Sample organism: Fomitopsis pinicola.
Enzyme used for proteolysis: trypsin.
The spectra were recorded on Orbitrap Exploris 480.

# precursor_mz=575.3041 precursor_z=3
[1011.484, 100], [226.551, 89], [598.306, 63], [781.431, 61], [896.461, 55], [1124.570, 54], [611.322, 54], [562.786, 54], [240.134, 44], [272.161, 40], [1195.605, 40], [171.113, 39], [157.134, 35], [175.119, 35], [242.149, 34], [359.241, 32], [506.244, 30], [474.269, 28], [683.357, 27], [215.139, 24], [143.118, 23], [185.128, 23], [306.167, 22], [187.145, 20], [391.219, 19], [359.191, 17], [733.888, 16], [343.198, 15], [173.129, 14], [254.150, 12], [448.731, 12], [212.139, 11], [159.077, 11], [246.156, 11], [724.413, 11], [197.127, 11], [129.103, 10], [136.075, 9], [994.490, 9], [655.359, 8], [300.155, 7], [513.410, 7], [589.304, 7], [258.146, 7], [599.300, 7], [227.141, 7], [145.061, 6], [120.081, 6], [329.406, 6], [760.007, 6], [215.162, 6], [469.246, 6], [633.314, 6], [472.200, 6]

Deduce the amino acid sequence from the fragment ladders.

Precursor m/z 575.3041 at 3+ works out to 1722.890 Da neutral mass.

y ladder, read from the C-terminal end, beginning with water plus a proton (19.018):
y1 175.119: +156.101 = R
y2 246.156: +71.037 = A
y3 359.241: +113.085 = L/I
y4 474.269: +115.028 = D
y5 611.322: +137.053 = H
y6 724.413: +113.091 = L/I
y7 781.431: +57.018 = G
y8 896.461: +115.030 = D
y9 1011.484: +115.023 = D
y10 1124.570: +113.086 = L/I
y11 1195.605: +71.035 = A
Taking the last y ion from MH+ leaves 528.29 = residues left unassigned

Beginning at a proton (1.007), read the b ions from the N-terminus:
b2 145.061: +144.054 = perhaps G + S (order unknown)
b3 258.146: +113.085 = L/I
b4 359.191: +101.045 = T

Between the cleavages of b 359.191 and y 1195.605, by the precursor mass: 170.11 = perhaps A + V, or G + L/I (order unknown)

Combined: {144.054}LT{170.11}ALDDGLHDLAR. These steps give only the mass of each gap. Leu and Ile weigh the same, so both are written L.

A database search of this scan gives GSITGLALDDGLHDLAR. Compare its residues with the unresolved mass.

- GS: calculated 144.053, observed 144.054
- GL: calculated 170.106, observed 170.11
The whole peptide comes to 1722.890 Da, against 1722.890 measured.

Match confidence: 0.99
What each peak is:
m/z 143.118: internal GL-CO
m/z 145.061: b2
m/z 157.134: internal LA-CO
m/z 159.077: internal TG
m/z 171.113: internal GL
m/z 175.119: y1
m/z 185.128: internal LA
m/z 187.145: internal IT-CO
m/z 197.127: internal IT-H2O
m/z 215.139: internal IT
m/z 240.134: b3-H2O
m/z 242.149: internal GLA
m/z 246.156: y2
m/z 254.150: internal ITG-H2O
m/z 258.146: b3
m/z 272.161: internal ITG
m/z 300.155: internal ALD
m/z 306.167: y5 2+
m/z 343.198: internal TGLA
m/z 359.191: b4
m/z 359.241: y3
m/z 391.219: y7 2+
m/z 448.731: y8 2+
m/z 474.269: y4
m/z 506.244: y9 2+
m/z 562.786: y10 2+
m/z 589.304: y11-H2O 2+
m/z 598.306: y11 2+
m/z 611.322: y5
m/z 683.357: y13 2+
m/z 724.413: y6
m/z 733.888: y14 2+
m/z 781.431: y7
m/z 896.461: y8
m/z 1011.484: y9
m/z 1124.570: y10
m/z 1195.605: y11